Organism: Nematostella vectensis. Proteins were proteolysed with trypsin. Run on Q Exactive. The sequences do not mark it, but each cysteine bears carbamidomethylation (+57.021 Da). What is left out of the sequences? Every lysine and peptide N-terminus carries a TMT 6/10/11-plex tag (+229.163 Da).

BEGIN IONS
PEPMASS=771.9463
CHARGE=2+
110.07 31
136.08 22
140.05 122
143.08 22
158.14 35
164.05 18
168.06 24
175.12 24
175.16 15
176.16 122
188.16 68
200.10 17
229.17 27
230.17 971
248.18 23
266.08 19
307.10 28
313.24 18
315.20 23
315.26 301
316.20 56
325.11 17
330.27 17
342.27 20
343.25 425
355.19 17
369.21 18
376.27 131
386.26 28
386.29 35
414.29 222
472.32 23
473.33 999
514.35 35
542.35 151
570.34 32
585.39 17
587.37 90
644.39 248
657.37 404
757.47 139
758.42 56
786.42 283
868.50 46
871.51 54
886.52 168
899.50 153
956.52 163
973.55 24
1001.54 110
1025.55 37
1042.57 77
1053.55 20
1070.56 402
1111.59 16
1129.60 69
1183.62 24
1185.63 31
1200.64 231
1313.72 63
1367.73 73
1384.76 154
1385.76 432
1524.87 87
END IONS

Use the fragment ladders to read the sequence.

Taking the precursor at m/z 771.9463 with its charge of 2+, we get a neutral mass of 1541.878 Da.

From the C-terminus, the y series, with water plus one proton (19.018) as its origin:
y1 376.27: +357.25 = K(+229.16)
y2 473.33: +97.06 = P
y3 587.37: +114.04 = N
y4 644.39: +57.02 = G
y5 757.47: +113.08 = L/I
y6 886.52: +129.05 = E
y7 1001.54: +115.02 = D
y8 1129.60: +128.06 = Q
y9 1200.64: +71.04 = A
From: last y ion; to: whole peptide (MH+); difference: 342.25 = L/I with the terminal +229.16

b ions in order from the N-terminus, measured from a proton (1.007):
b1 343.25: +342.24 = L/I with the terminal +229.16
b2 414.29: +71.04 = A
b3 542.35: +128.06 = Q
b4 657.37: +115.02 = D
b5 786.42: +129.05 = E
b6 899.50: +113.08 = L/I
b7 956.52: +57.02 = G
b8 1070.56: +114.04 = N
Mass difference, last b ion to MH+ minus H2O: 454.31 = a gap (could be K(+229.16) + P, in either order)

IAQDELGNPK matches; calculated mass 1541.882 Da. The steps do not tell L from I, so the letters chosen there are not shown by the ladders.

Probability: 99%
Interpreted peaks: [(200.10, "int. AQ"), (230.17, "tag ion"), (315.26, "a1"), (343.25, "b1"), (376.27, "y1"), (386.29, "a2"), (414.29, "b2"), (473.33, "y2"), (514.35, "a3"), (542.35, "b3"), (570.34, "y3-NH3"), (587.37, "y3"), (644.39, "y4"), (657.37, "b4"), (757.47, "y5"), (758.42, "a5"), (786.42, "b5"), (868.50, "y6-H2O"), (871.51, "a6"), (886.52, "y6"), (899.50, "b6"), (956.52, "b7"), (1001.54, "y7"), (1042.57, "a8"), (1053.55, "b8-NH3"), (1070.56, "b8"), (1111.59, "y8-H2O"), (1129.60, "y8"), (1183.62, "y9-NH3"), (1200.64, "y9")]